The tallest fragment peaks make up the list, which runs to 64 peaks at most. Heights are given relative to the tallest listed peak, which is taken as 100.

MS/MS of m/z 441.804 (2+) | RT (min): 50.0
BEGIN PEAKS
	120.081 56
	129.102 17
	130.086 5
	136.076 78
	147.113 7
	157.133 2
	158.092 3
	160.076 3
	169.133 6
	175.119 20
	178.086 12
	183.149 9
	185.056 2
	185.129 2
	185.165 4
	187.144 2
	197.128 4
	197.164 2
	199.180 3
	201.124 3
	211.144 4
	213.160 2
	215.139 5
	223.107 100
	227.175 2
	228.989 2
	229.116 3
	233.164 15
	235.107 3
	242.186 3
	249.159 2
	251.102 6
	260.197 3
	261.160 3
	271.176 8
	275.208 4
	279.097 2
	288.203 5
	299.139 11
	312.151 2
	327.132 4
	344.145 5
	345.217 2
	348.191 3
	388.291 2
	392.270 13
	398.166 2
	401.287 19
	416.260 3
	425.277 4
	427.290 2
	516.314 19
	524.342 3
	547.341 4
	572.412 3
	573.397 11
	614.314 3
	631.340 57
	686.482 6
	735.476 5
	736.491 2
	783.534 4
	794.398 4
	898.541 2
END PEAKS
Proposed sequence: VPITLIVK, 90%
Modifications: none; Calculated monoisotopic mass: 881.5950 Da; Share of listed intensity explained: 13%; Backbone bonds with an ion: 5 of 7; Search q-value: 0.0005; Measured neutral mass: 881.593 Da
Fragment assignments:
129.102 → y(1)-18
130.086 → y(1)-17
147.113 → y(1)
169.133 → a(2)
197.128 → b(2)
392.270 → y(7)^2+
524.342 → b(5)
573.397 → y(5)
686.482 → y(6)
736.491 → b(7)
783.534 → y(7)

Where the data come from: The sample: organism: Metallosphaera javensis and Candidatus Micrarchaeota ARM-1; material: whole cells; treatment: co-culture with symbiont ARM-1. Peptides were generated by digestion with trypsin. Run on Orbitrap Exploris 480, fragmented with HCD.